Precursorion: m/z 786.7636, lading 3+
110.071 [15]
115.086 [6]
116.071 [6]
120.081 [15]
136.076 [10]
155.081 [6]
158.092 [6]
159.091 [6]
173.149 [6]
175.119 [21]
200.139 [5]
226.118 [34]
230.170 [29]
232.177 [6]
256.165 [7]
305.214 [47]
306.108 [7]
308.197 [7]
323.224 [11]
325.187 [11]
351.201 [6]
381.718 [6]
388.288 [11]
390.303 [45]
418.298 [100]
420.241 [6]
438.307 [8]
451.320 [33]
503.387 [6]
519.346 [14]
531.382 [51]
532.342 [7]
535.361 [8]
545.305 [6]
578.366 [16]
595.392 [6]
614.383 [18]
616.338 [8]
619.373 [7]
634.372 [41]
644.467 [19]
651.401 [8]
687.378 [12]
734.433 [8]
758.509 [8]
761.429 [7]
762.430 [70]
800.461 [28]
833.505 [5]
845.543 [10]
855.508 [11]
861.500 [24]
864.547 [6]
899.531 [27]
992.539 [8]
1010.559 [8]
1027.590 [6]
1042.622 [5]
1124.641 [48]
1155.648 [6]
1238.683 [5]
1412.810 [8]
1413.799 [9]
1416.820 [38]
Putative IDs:
1) (+304.21)-LTDQVMQNPQVLAALQER | 0.99
Modifications: a TMTpro tag on the N-terminus
Elemental formula: C95[13C]7H173N27[15N]2O32S
Calculated monoisotopic mass: 2357.2698 Da
Precursor mass error: -0.3 ppm
Matched intensity: 56%
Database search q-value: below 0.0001
Species: Mus musculus
Observed mass: 2357.269 Da
Stretches of unproven order: L15-E17
Assigned peaks: 175.119 y1, 545.305 y4, 616.338 y5, 687.378 y6, 800.461 y7, 899.531 y8, 1027.590 y9, 1124.641 y10, 1238.683 y11, 418.298 b1, 519.346 b2, 634.372 b3, 762.430 b4, 861.500 b5, 992.539 b6, 158.092 y1-NH3, 1010.559 y9-NH3, 390.303 a1, 734.433 a4, 833.505 a5, 226.118 PQ internal, 256.165 LAA internal, 325.187 PQV internal, 305.214 intact tag

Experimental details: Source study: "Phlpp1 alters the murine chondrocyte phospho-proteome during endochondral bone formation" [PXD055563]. The sample originates from Mus musculus. The sample: material: chondrocytes; extract: total protein (unenriched); fraction: 05. Protease for the digest: trypsin. Measured on Orbitrap Fusion Lumos.